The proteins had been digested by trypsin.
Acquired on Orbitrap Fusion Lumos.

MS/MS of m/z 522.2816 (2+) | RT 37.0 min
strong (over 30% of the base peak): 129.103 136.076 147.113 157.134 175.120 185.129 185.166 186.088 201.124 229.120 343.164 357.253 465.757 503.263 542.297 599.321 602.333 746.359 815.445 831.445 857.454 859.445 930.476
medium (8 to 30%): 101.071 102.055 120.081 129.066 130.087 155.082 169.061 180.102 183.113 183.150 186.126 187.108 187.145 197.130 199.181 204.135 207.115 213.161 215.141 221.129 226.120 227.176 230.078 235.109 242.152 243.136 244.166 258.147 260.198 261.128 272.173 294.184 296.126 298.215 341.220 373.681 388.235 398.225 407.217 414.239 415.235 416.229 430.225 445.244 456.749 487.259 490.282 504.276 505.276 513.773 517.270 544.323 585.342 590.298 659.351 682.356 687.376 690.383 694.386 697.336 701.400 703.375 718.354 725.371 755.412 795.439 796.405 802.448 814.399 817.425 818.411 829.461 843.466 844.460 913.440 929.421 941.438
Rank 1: AIIM[Oxidation]GPPGSGK
Confidence: 50%
Not ruled out: ALIM[Oxidation]GPPGSGK (50%)
Leucine and isoleucine cannot be told apart here.
Precursor neutral mass: 1042.549 Da
Peaks accounted for (first sequence): {"y(1)-H2O+": 129.103, "y(1)-NH3+": 130.087, "y(1)+": 147.113, "a(2)+": 157.134, "b(2)+": 185.129, "y(2)-H2O+": 186.126, "y(2)-NH3+": 187.108, "y(2)+": 204.135, "b(3)+": 298.215, "y(8)++": 373.681, "y(9)-CH4SO++": 398.225, "y(9)++": 430.225, "b(4)+": 445.244, "precursor-CH4SO++": 490.282, "precursor-NH3++": 513.773, "y(6)+": 542.297, "b(6)+": 599.321, "y(8)-CH4SO+": 682.356, "y(8)+": 746.359, "y(9)-CH4SO+": 795.439, "y(9)+": 859.445}